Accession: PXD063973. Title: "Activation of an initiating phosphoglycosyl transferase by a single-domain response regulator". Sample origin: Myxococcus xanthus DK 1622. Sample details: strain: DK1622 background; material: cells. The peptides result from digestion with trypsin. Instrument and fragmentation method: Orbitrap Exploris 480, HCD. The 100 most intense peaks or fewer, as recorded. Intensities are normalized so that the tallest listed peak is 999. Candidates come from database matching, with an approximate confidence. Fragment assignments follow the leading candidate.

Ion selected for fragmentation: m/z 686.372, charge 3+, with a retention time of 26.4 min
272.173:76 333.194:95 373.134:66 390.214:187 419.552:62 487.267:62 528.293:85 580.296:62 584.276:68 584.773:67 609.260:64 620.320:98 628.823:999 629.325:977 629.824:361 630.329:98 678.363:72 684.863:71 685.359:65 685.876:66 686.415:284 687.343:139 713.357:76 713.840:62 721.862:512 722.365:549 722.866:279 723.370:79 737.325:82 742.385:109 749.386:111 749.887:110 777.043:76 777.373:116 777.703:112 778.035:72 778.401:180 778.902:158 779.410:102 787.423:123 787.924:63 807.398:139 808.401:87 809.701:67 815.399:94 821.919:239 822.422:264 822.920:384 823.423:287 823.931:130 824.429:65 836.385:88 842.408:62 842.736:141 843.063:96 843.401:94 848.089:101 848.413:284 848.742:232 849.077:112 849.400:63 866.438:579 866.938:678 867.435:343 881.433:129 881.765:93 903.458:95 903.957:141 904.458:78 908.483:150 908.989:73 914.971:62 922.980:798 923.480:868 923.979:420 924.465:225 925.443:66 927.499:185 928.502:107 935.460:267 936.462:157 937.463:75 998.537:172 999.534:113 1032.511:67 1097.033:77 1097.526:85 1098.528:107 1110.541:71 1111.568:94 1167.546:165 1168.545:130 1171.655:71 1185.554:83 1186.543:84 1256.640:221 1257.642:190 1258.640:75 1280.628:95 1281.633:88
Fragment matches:
y2+ +PR 272.173
y5+ +ANA 528.293
y7+ +DV 742.385
y9+ +GK 927.499
y10+ +A 998.537
y14++ 749.386
y15++ +F 822.920
y16++ +S 866.438
y17++ +I 922.980
y14++ isotope 749.887
y15++ isotope 823.423
y15++ 2nd isotope 823.931
y15++ 3rd isotope 824.429
y16++ isotope 866.938
y16++ 2nd isotope 867.435
y17++ isotope 923.480
y17++ 2nd isotope 923.979
y9+ isotope 928.502
y10+ isotope 999.534
Peptide candidates:
- VIISFEEQLAGKDVANAPR 0.99
Matched intensity: 32%
Bonds covered: 9 of 18
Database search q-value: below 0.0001
Source protein: Uncharacterized protein (MXAN_3716, Q1D621)
Location: 126-144
Neutral mass: 2056.094 Da
Order not fixed by the main ion series: V1-I2, E6-L9, G11-K12, D13-V14, A15-A17, P18-R19
Probable second peptide in the scan: VVVNHEEQYSIWPADRENALGWK (4+), giving y2+ 333.194, y3+ 390.214, b7+ 807.398, b8+ 935.460, b9+ 1098.528, b10+ 1185.554, y11+ 1256.640